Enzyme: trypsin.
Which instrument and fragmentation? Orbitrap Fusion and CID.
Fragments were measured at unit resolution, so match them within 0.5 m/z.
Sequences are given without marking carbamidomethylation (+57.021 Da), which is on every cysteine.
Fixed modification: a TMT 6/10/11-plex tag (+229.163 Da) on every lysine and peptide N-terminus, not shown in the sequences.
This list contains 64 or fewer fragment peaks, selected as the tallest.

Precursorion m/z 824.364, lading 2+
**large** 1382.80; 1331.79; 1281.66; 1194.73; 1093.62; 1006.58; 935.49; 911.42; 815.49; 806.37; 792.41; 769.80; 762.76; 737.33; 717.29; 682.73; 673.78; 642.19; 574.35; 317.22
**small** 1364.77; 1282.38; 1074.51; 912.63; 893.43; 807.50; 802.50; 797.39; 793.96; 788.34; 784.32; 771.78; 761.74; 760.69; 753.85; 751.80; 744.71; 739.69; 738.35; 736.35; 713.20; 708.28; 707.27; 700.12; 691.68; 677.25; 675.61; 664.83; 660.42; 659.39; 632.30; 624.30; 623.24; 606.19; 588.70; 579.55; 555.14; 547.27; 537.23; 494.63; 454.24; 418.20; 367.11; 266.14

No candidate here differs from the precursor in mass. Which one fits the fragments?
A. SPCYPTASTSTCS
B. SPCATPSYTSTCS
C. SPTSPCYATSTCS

A, which is SPCYPTASTSTCS.

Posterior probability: 99%
Fragment assignments:
m/z 266.14: y2
m/z 317.22: b1
m/z 367.11: y3
m/z 454.24: y4
m/z 537.23: y5-H2O
m/z 555.14: y5
m/z 574.35: b3
m/z 642.19: y6
m/z 713.20: y7
m/z 737.33: b4
m/z 738.35: b4 isotope
m/z 806.37: a5
m/z 815.49: parent-H2O++
m/z 893.43: y9-H2O
m/z 911.42: y9
m/z 935.49: b6
m/z 1006.58: b7
m/z 1074.51: y10
m/z 1093.62: b8
m/z 1194.73: b9
m/z 1281.66: b10
m/z 1331.79: y12
m/z 1364.77: b11-H2O
m/z 1382.80: b11